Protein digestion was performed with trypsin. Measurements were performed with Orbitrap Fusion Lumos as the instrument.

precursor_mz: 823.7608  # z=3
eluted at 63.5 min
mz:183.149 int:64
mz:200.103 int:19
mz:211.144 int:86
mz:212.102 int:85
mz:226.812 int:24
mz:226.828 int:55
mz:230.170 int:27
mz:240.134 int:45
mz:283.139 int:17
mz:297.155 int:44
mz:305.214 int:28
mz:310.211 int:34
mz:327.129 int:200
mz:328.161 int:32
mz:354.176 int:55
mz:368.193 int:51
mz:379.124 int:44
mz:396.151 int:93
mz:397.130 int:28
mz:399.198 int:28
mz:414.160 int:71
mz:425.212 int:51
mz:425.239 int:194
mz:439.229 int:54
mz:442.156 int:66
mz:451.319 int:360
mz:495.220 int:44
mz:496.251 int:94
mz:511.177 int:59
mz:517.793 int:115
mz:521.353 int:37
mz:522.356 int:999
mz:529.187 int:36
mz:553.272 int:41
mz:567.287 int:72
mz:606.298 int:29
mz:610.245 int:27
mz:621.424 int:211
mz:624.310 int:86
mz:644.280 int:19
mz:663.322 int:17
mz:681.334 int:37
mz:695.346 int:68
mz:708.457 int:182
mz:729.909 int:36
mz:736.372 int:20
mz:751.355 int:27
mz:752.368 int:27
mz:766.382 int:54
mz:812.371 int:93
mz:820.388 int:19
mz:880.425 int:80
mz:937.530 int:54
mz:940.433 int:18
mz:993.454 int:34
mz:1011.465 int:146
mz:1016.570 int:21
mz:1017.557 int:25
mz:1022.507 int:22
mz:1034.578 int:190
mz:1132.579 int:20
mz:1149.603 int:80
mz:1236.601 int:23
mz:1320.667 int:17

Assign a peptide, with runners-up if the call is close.
GAAPAAGGAAAGGMPLVDPNDSVAK[+304.2071]
Certainty: firm
Not ruled out: none in contention

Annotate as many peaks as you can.
183.149	internal PL-CO
200.103	b3
211.144	internal PL
212.102	internal PN
240.134	internal AAP
297.155	b4
305.214	whole tag
310.211	internal PLV
327.129	internal DPN
354.176	internal PAAGG
368.193	b5
414.160	internal PNDS
425.212	internal PAAGGA
425.239	internal PLVD
439.229	b6
442.156	internal DPND
451.319	y1
496.251	b7
517.793	y7 2+
522.356	y2
553.272	b8
606.298	b9-H2O
621.424	y3
624.310	b9
695.346	b10
708.457	y4
729.909	y11 2+
766.382	b11
880.425	b13
937.530	y6
993.454	b14-H2O
1011.465	b14
1016.570	y7-H2O
1017.557	y7-NH3
1034.578	y7
1132.579	y8-NH3
1149.603	y8
1320.667	b17

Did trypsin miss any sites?
Zero missed sites.

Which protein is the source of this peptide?
High-potential iron-sulfur protein (Bd1802, Q6MM43), residues 39 to 63.

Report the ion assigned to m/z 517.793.
mz=517.793; ion=y7 2+; description=the last 7 residues (PNDSVAK), charge 2+

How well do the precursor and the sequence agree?
The calculated m/z comes out at 823.7624, for an error of -2.0 ppm.